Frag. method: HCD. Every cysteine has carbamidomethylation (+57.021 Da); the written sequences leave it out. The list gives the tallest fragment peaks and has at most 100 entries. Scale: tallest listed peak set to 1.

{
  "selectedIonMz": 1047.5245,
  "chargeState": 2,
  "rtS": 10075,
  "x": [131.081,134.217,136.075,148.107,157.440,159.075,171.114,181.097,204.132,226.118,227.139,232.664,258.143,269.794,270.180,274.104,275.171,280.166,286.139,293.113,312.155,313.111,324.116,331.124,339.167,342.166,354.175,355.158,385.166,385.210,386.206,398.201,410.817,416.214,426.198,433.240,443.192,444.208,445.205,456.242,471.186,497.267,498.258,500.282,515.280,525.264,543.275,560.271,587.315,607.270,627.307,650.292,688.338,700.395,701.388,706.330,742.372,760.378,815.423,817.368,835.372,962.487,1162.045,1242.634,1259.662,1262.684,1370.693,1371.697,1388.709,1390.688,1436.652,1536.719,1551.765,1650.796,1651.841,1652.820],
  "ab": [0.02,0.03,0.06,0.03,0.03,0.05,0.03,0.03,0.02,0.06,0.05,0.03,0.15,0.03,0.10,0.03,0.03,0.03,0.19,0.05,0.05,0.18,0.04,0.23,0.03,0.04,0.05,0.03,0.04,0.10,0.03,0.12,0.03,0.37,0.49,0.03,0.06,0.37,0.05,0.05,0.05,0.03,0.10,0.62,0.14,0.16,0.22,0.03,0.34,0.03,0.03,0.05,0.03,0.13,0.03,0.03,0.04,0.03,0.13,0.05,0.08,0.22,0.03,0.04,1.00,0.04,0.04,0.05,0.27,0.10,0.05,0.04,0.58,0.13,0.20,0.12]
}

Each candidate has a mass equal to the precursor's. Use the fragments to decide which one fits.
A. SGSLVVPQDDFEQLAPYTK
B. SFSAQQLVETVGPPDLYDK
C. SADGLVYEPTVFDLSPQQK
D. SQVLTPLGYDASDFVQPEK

C. Totals of matched b and y ions: 1 for A, 0 for B, 16 for C and 0 for D.

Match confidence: secure
Fragment annotation: 275.171: y2; 500.282: y4; 587.315: y5; 700.395: y6; 815.423: y7; 962.487: y8; 1259.662: y11; 1388.709: y12; 1551.765: y13; 159.075: b2; 274.104: b3; 331.124: b4; 444.208: b5; 543.275: b6; 706.330: b7; 835.372: b8; 258.143: y2-NH3; 386.206: y3-NH3; 1242.634: y11-NH3; 1370.693: y12-H2O; 1371.697: y12-NH3; 313.111: b4-H2O; 426.198: b5-H2O; 525.264: b6-H2O; 688.338: b7-H2O; 817.368: b8-H2O; 131.081: a2; 416.214: a5; 515.280: a6; 171.114: int. GL; 226.118: int. PQ; 270.180: int. GLV; 286.139: int. DGL; 293.113: int. YE; 354.175: int. PQQ; 385.210: int. DGLV; 433.240: int. GLVY; 560.271: int. PTVFD; 136.075: imm(Y)